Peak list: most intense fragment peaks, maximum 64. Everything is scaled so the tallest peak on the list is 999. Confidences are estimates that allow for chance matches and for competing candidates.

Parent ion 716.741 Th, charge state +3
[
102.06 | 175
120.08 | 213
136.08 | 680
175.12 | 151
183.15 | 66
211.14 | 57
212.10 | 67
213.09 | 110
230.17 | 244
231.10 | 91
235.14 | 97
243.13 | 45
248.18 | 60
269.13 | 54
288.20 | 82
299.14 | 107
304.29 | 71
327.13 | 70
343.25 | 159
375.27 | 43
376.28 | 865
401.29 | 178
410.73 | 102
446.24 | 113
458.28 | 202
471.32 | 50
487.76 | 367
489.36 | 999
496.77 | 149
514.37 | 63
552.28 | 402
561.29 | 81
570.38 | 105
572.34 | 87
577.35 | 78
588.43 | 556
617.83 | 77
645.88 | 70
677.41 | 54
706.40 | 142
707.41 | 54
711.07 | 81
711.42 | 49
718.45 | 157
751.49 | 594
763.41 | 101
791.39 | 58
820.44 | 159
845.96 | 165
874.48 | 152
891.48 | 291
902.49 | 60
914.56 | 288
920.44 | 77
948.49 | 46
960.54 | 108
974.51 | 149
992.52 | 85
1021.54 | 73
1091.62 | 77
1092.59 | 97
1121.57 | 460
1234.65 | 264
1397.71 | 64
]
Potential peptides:
- [TMT6plex]-SIFEGGATELYYVLK[TMT6plex] | 98%
Calculated mass: 2147.1920 Da; Matched intensity: 61%; Cleavages seen: 11 of 14; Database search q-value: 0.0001; Protein: Ldb1 protein (Ldb1, B2RYF3); Precursor neutral mass: 2147.201 Da; Order taken from the database: S1-F3
Assigned peaks:
* 102.06 = imm E
* 120.08 = imm F
* 136.08 = imm Y
* 213.09 = int(TE-H2O)
* 230.17 = whole tag
* 231.10 = int(TE)
* 243.13 = int(EL)
* 299.14 = int(YY-CO)
* 327.13 = int(YY)
* 376.28 = y1
* 489.36 = y2
* 577.35 = b3
* 588.43 = y3
* 706.40 = b4
* 711.07 = precursor-NH3^3
* 751.49 = y4
* 820.44 = b6
* 891.48 = b7
* 914.56 = y5
* 974.51 = b8-H2O
* 992.52 = b8
* 1121.57 = b9
* 1234.65 = b10
* 1397.71 = b11

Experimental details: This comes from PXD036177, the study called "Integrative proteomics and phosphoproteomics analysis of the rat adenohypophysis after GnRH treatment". organism=Rattus norvegicus. Digestion: trypsin. Instrument: Q Exactive HF; fragmentation: HCD.